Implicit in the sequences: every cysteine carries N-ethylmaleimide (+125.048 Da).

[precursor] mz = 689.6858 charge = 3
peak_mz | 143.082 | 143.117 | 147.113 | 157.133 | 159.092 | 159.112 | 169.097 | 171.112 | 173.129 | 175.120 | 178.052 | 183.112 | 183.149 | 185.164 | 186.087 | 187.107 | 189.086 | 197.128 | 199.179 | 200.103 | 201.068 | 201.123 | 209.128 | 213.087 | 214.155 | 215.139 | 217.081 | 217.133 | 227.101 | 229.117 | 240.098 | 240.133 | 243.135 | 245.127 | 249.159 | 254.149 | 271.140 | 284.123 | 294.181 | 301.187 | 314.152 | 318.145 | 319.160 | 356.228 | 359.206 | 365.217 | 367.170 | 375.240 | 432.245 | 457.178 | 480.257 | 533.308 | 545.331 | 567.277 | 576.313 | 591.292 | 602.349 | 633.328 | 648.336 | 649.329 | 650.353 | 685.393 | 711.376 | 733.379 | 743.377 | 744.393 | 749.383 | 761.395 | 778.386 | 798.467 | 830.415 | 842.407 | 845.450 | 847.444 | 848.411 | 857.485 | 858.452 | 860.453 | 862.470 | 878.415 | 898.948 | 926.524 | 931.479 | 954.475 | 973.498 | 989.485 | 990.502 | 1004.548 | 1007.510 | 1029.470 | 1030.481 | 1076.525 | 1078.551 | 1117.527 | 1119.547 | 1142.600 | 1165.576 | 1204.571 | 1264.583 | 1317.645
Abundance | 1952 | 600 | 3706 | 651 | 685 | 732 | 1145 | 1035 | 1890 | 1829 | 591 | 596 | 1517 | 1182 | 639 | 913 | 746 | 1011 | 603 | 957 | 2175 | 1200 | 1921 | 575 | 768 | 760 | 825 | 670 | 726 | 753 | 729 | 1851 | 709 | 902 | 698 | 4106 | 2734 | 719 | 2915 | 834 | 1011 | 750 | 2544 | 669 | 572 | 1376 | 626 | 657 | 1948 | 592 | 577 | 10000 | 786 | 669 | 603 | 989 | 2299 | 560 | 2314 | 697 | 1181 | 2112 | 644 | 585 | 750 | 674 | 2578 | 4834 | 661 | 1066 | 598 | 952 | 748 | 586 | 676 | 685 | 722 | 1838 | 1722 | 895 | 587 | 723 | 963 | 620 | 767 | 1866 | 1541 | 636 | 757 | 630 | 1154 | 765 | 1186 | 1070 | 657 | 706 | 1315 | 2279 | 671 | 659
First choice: AAQIGAHTLSGACLDPAAFK, probability 99%
Elemental formula: C91H143N25O28S | Calculated mass: 2066.0255 Da | Bond coverage: 15 of 19 | Measured neutral mass: 2066.036 Da | Residues whose order the peaks leave open: G5-A6, C13-L14, P16-A17
Peaks accounted for: 147.113: y(1) | 294.181: y(2) | 365.217: y(3) | 183.112: y(3)++ | 533.308: y(5) | 648.336: y(6) | 989.485: y(8) | 1117.527: y(10) | 1204.571: y(11) | 1317.645: y(12) | 778.386: y(14)++ | 842.407: y(16)++ | 898.948: y(17)++ | 143.082: b(2) | 271.140: b(3) | 649.329: b(7) | 432.245: b(9)++ | 1007.510: b(11) | 1078.551: b(12) | 744.393: y(7)-NH3 | 954.475: y(18)-NH3++ | 845.450: b(9)-H2O | 990.502: b(11)-NH3 | 878.415: b(18)-H2O++ | 240.133: PAA internal | 284.123: DPA internal | 367.170: GAHT internal | 457.178: CLD internal

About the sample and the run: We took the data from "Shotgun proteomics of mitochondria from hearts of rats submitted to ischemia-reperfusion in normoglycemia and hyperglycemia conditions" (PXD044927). Sample source (organism): Rattus norvegicus. The sample: material: cardiac mitochondria; treatment: ex vivo ischemia-reperfusion; medium: hyperglycemic Krebs-Henseleit buffer. Digest: trypsin. Data were collected on Q Exactive HF.